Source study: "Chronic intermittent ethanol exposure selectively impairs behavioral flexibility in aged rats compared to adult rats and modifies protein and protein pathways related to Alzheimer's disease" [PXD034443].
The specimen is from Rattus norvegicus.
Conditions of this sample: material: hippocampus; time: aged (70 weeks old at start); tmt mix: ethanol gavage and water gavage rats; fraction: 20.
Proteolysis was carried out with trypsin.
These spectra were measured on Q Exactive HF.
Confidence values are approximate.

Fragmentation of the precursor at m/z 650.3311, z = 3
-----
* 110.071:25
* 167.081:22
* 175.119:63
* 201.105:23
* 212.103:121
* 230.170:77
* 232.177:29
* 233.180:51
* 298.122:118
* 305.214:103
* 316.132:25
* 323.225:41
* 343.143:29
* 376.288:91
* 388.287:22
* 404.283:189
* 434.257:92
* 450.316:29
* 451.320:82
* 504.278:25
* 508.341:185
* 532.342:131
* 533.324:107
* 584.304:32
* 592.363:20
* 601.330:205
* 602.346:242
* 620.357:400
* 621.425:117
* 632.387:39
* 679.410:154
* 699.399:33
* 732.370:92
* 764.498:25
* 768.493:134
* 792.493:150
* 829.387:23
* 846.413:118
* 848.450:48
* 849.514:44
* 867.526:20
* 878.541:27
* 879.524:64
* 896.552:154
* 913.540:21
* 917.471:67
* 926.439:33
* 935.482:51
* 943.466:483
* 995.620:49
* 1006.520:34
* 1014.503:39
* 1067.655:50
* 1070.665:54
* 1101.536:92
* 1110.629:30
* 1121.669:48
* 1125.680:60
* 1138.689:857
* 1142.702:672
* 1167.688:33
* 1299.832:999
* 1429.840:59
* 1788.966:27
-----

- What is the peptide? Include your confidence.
  (+304.21)-EVSPMSAPNMPSIER - 99%

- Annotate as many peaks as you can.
  y(1) 175.119; y(4) 504.278; y(5) 601.330; y(6) 732.370; y(7) 846.413; y(8) 943.466; y(9) 1014.503; y(10) 1101.536; b(1) 434.257; b(2) 533.324; b(3) 620.357; b(5) 848.450; b(6) 935.482; b(7) 1006.520; y(5)-NH3 584.304; y(7)-NH3 829.387; y(8)-NH3 926.439; b(3)-H2O 602.346; b(4)-H2O 699.399; b(6)-H2O 917.471; a(3) 592.363; internal SPM-H2O 298.122; internal SPM 316.132; internal PNM 343.143; whole tag 305.214

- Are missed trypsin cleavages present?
  None were missed.

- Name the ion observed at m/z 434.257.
  The identity of the m/z 434.257 peak is b(1): the first residue (E), charge 1+.

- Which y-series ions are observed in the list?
  y1, y4, y5, y6, y7, y8, y9 and y10.